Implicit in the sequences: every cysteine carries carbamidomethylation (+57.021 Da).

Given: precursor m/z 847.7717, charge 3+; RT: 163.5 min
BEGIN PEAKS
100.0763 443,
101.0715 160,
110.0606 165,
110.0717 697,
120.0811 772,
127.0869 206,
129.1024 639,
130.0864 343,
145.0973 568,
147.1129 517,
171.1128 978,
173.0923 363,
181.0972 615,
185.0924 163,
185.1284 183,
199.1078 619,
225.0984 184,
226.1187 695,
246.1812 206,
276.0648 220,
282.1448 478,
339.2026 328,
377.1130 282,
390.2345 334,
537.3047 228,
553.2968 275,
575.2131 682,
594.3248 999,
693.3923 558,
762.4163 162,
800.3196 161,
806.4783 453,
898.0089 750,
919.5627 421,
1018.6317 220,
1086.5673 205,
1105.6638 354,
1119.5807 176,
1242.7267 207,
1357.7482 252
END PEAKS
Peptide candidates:
- ATPTTCDPQLVDHSVLLVGFGSVK	99%
Modified residues: only the fixed ones
Molecular formula: C112H181N29O36S
Mass error: -0.5 ppm
Explained intensity: 86%
Backbone bonds with an ion: 14 of 23
From protein: Cathepsin W (CTSW, P56202)
Residues: 279-302
Organism: Homo sapiens
Peaks accounted for:
101.0715 imm. Q
110.0717 imm. H
120.0811 imm. F
129.1024 y1-18
130.0864 y1-17
145.0973 a2
147.1129 y1
171.1128 TP-28 internal
173.0923 b2
181.0972 TP-18 internal
199.1078 TP internal
225.0984 HS internal
226.1187 PQ internal
246.1812 y2
276.0648 CD internal
339.2026 PQL internal
377.1130 TCD internal
390.2345 y4
537.3047 y5
553.2968 PQLVD internal
575.2131 PTTCD internal
594.3248 y6
693.3923 y7
806.4783 y8
898.0089 y17^2
919.5627 y9
1018.6317 y10
1105.6638 y11
1242.7267 y12
1357.7482 y13

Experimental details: The sample under study is from Homo sapiens. Sample conditions: material: peripheral blood mononuclear cells; treatment: inflammatory stimulation; extract: nuclear proteins; method: Q Exactive LC-MS/MS. Proteolysis was carried out with trypsin. Fragment ions were generated by HCD.